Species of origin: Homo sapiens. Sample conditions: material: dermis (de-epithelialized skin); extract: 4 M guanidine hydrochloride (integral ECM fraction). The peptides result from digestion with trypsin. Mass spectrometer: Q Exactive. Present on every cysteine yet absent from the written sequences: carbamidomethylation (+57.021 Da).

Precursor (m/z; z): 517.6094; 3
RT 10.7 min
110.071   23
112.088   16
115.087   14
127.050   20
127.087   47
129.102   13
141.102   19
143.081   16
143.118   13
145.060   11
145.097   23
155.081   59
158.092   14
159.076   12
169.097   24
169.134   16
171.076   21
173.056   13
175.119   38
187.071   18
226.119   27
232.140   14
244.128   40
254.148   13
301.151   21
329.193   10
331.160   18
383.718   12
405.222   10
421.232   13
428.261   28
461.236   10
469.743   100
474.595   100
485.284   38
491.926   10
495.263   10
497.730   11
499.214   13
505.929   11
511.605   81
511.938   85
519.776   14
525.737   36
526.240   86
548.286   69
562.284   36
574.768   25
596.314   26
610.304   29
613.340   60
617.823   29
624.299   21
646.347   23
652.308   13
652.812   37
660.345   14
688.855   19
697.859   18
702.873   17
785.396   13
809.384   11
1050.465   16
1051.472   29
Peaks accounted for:
* 112.088 = R-NH3 immonium
* 127.087 = internal GP-CO
* 145.060 = internal GD-CO
* 155.081 = internal GP
* 158.092 = y1-NH3
* 159.076 = a2
* 173.056 = internal GD
* 175.119 = y1
* 187.071 = b2
* 232.140 = y2
* 254.148 = internal GPV
* 383.718 = b7++
* 428.261 = y4
* 469.743 = b9++
* 474.595 = y14+++
* 485.284 = y5
* 495.263 = b5-H2O
* 511.605 = parent-H2O+++
* 511.938 = parent-NH3+++
* 519.776 = y10++
* 548.286 = y11++
* 562.284 = b11++
* 596.314 = y6-NH3
* 613.340 = y6
* 617.823 = y12-NH3++
* 660.345 = b13++
* 688.855 = b14++
* 702.873 = y14-NH3++
* 785.396 = y8
Possible identities: {"EGLRGPRGDQGPVGR": 0.99}
Theoretical neutral mass: 1549.8073 Da
Bonds covered: 10 of 14
Stretches of unproven order: L3-R4, P6-R7, G8-D9, P12-V13